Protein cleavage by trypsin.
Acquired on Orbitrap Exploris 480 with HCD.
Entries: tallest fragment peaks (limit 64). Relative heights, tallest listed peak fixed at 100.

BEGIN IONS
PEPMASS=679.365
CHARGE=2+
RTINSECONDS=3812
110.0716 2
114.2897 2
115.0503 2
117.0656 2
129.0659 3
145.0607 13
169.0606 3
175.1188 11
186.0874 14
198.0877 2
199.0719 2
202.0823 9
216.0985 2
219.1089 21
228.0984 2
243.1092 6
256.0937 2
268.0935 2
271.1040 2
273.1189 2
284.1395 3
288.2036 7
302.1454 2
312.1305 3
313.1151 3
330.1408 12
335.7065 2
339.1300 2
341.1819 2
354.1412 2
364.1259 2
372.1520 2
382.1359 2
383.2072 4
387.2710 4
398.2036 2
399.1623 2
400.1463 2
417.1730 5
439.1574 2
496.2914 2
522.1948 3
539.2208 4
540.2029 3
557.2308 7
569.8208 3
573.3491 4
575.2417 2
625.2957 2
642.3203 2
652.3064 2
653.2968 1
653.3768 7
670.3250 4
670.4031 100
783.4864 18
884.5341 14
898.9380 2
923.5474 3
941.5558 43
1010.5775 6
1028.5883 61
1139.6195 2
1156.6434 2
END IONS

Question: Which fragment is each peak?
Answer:
y1+ +R: 175.1188
y2+ +L: 288.2036
y3+ +V: 387.2710
y4+ +W: 573.3491
y5+ +P: 670.4031
y6+ +I: 783.4864
y7+ +T: 884.5341
y8+ +G: 941.5558
y9+ +S: 1028.5883
y10+ +Q: 1156.6434
b2+ +SG: 145.0607
b3+ +G: 202.0823
b4+ +Q: 330.1408
b5+ +S: 417.1730
b7+ +GT: 575.2417
y5-NH3+: 653.3768
y8-H2O+: 923.5474
y9-H2O+: 1010.5775
y10-NH3+: 1139.6195
y10-H2O++: 569.8208
b4-H2O+: 312.1305
b4-NH3+: 313.1151
b5-H2O+: 399.1623
b5-NH3+: 400.1463
b7-H2O+: 557.2308
a2+: 117.0656
a4+: 302.1454
int. GG: 115.0503
int. GQ: 186.0874
int. QS-H2O: 198.0877
int. QS: 216.0985
int. GGQ: 243.1092
int. GQS: 273.1189
int. PW: 284.1395
int. PWV: 383.2072
int. IPWV: 496.2914

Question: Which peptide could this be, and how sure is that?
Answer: SGGQSGTIPWVLR [almost certain, 99%]

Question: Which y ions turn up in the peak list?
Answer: y1, y2, y3, y4, y5, y6, y7, y8, y9 and y10.

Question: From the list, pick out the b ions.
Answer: b2, b3, b4, b5 and b7.

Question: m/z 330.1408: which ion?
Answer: m/z 330.1408 corresponds to b4+, i.e. the first 4 residues (SGGQ), charge 1+.

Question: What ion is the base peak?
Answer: The ion y5+ accounts for m/z 670.4031: the last 5 residues (PWVLR), charge 1+.